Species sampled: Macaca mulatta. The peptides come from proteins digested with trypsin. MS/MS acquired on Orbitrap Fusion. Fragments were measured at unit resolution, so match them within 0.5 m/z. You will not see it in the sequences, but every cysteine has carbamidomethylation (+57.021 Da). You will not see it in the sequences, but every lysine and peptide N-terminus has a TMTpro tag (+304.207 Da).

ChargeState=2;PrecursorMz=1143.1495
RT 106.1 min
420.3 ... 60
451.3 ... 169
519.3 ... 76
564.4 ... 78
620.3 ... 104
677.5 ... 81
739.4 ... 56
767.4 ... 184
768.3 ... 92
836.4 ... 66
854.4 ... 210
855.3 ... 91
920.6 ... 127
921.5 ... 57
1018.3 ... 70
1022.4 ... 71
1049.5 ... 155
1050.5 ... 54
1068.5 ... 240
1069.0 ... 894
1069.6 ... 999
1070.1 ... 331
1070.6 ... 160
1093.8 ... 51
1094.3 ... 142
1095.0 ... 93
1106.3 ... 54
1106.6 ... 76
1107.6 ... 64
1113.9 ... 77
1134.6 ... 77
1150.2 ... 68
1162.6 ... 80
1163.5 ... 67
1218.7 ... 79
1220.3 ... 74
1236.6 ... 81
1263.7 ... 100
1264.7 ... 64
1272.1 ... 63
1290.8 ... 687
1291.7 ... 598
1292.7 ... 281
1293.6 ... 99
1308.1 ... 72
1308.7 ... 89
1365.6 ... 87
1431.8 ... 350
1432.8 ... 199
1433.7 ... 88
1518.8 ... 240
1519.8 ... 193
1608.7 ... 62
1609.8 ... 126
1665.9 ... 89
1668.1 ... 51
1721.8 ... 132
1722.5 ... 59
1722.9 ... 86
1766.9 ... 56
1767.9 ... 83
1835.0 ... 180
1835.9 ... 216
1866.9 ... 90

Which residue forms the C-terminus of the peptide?
Lysine (K)

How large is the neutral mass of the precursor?
Subtract 1.00728 from the m/z and multiply the result by 2: 2284.284 Da.

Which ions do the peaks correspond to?
y1	451.3
y2	564.4
y3	677.5
y5	920.6
y6	1049.5
y7	1162.6
y8	1263.7
y10	1431.8
y11	1518.8
y12	1665.9
y13	1766.9
b1	420.3
b2	519.3
b3	620.3
b4	767.4
b5	854.4
b7	1022.4
b9	1236.6
b10	1365.6
b12	1608.7
b13	1721.8
b14	1835.0
b5-H2O	836.4
b8-NH3	1106.6
b9-H2O	1218.7
a4	739.4
b4 13C	768.3
b5 13C	855.3
y5 13C	921.5
y6 13C	1050.5
b8-NH3 13C	1107.6
y7 13C	1163.5
y8 13C	1264.7
y10 13C	1432.8
y11 13C	1519.8
b14 13C	1835.9

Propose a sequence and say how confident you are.
DVTFSPATIENELIK
Confidence in the match: secure
Also possible: none in contention